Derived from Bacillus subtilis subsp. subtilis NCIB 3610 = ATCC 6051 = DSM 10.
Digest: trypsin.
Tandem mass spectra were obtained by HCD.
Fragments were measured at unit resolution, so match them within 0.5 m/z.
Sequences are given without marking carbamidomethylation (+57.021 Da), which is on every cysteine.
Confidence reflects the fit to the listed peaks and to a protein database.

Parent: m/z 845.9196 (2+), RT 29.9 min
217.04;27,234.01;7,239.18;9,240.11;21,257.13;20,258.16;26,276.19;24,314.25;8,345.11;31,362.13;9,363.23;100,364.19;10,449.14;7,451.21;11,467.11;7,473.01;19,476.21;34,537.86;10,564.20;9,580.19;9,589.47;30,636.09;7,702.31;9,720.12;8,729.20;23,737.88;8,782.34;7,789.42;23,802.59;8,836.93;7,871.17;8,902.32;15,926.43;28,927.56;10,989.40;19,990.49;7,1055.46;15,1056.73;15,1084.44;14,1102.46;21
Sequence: SEQQYEHSILISEK (0.99)
Precursor mass error: +2.2 ppm
Matched intensity: 72%
Backbone bonds with an ion: 12 of 13
Protein's organism: Bacillus subtilis
Ions assigned: 276.19 [y2+], 363.23 [y3+], 476.21 [y4+], 589.47 [y5+], 702.31 [y6+], 789.42 [y7+], 926.43 [y8+], 1055.46 [y9+], 737.88 [y12++], 802.59 [y13++], 217.04 [b2+], 345.11 [b3+], 473.01 [b4+], 636.09 [b5+], 902.32 [b7+], 989.40 [b8+], 1102.46 [b9+], 258.16 [y2-H2O+], 1084.44 [b9-H2O+], 836.93 [prec-H2O++], 364.19 [y3+ isotope], 927.56 [y8+ isotope], 990.49 [b8+ isotope]